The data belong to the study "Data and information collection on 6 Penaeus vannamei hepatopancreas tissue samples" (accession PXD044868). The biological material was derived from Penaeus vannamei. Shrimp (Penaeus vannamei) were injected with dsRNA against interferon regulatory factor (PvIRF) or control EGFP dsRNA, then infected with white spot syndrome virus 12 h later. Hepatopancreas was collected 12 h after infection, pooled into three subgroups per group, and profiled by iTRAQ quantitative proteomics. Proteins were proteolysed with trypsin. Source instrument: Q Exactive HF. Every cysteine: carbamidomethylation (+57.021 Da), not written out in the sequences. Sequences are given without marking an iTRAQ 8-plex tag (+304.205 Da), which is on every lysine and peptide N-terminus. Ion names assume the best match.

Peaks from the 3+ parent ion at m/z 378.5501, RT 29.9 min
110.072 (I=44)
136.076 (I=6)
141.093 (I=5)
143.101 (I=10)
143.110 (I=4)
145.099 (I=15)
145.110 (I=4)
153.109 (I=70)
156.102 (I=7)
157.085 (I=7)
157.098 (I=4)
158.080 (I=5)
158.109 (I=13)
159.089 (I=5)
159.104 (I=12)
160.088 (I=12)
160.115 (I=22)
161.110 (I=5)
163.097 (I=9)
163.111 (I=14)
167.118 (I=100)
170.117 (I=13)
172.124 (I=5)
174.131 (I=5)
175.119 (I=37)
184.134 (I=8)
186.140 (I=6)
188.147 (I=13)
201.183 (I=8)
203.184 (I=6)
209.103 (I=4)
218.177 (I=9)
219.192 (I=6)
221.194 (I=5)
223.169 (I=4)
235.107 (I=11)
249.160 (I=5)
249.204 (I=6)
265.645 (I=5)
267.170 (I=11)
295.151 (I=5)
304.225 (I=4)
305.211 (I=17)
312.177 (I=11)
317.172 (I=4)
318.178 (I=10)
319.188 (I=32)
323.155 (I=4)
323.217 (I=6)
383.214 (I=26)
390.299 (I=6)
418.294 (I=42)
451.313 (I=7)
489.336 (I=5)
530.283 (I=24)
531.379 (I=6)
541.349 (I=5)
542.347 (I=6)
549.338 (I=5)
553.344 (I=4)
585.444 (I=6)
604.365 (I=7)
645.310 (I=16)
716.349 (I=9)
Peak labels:
y1 175.119
y2 312.177
y3 383.214
y4 530.283
y4 2+ 265.645
y5 645.310
y5 2+ 323.155
y6 716.349
b1 418.294
b2 489.336
b3 604.365
y2-NH3 295.151
a1 390.299
imm(H) 110.072
tag ion 305.211
Assignment: LAN[+0.9840]FAHR [very high]
Formula: C44[13C]7H80N15[15N]O13
Theoretical neutral mass: 1132.6296 Da
Mass error: -1.0 ppm
Explained intensity: 32%
Bond coverage: 6 of 6
Organism: Penaeus vannamei
Stretches of unproven order: none